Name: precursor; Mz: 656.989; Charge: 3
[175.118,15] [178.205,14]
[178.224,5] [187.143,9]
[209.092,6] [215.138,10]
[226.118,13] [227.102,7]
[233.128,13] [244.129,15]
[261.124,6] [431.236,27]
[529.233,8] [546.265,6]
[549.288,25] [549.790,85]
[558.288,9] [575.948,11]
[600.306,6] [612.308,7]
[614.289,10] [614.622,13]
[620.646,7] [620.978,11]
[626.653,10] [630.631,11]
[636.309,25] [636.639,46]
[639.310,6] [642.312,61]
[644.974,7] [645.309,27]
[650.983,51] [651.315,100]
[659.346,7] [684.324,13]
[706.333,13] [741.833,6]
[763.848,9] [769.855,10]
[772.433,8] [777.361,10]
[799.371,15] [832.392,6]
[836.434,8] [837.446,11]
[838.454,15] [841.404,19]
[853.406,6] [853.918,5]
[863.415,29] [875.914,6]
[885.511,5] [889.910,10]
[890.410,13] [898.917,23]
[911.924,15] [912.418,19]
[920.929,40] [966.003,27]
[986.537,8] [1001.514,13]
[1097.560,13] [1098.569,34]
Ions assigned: no ion series assigned
Call: unassigned
Precursor neutral mass: 1967.945 Da

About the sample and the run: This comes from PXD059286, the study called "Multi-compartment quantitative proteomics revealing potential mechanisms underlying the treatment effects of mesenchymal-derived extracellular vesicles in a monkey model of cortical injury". Organism(s): Macaca mulatta. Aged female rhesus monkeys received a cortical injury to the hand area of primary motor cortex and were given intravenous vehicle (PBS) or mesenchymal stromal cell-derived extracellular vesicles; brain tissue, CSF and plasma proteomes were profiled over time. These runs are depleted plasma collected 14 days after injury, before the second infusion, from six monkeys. Experimental condition: material: depleted plasma; health: cortical injury of primary motor cortex; time: 14 days after injury (before second infusion). Cleaved with trypsin. Instrument and fragmentation method: Orbitrap Fusion Lumos, HCD.